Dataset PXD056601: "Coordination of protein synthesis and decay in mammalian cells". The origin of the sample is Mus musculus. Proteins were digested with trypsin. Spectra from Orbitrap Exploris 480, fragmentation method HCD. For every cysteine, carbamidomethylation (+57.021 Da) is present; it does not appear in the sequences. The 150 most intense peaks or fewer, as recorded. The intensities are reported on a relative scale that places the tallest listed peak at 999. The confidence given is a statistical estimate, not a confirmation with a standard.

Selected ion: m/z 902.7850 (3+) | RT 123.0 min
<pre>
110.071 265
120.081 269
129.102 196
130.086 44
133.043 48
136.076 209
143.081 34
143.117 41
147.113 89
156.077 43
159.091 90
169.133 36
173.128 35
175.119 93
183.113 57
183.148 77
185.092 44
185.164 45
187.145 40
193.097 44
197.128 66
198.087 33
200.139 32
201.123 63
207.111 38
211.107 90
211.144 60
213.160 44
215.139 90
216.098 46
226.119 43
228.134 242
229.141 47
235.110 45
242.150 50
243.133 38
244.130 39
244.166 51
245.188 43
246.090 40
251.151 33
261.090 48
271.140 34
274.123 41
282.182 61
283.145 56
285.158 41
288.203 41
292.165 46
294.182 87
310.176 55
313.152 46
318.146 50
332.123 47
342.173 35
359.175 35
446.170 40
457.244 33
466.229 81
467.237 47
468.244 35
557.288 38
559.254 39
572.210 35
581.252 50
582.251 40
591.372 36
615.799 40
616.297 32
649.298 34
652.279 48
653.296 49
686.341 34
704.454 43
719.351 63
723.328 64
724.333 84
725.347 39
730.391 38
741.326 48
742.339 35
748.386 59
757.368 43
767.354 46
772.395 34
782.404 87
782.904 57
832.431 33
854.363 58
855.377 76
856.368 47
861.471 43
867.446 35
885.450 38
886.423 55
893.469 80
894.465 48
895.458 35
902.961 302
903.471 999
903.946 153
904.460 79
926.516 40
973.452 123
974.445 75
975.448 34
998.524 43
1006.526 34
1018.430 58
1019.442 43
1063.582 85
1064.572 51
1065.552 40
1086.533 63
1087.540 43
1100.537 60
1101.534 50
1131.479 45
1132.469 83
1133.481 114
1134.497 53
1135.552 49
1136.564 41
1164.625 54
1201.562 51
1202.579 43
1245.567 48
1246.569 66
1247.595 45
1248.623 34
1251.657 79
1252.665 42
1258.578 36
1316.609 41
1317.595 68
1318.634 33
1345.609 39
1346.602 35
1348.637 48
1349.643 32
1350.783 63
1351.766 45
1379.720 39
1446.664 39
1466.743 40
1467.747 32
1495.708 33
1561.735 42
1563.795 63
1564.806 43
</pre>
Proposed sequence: EIDMLLKEYLLSGDISEAEHCLK
Chance of being right: 90%
Chemical formula: C118H192N28O40S2
Theoretical neutral mass: 2705.3292 Da
Backbone bonds with an ion: 12 of 22
Protein: Programmed cell death protein 4 (Pdcd4, Q61823)
Species: Mus musculus
Precursor neutral mass: 2705.333 Da
Residues whose order the peaks leave open: E1-I2, D3-Y9, H20-L22
Fragment assignments: 110.071 is imm. H, 136.076 is imm. Y, 129.102 is y1-H2O, 973.452 is y8, 215.139 is a2, 147.113 is y1, 1086.533 is y9, 886.423 is y7, 1201.562 is y10, 1135.552 is b9, 133.043 is imm. C(cam), 130.086 is y1-NH3, 1087.540 is y9 iso1, 757.368 is y6, 1136.564 is b9 iso1, 1345.609 is y12, 243.133 is b2, 557.288 is y4, 1258.578 is y11, 867.446 is b15(2+), 1346.602 is y12 iso1, 686.341 is y5
Probably co-isolated: LNMEAINYMAADGDFK, 2+, precursor 901.90. Ions: 228.134 is b2, 294.182 is y2, 359.175 is b3, 466.229 is y4, 559.254 is b5, 1131.479 is y10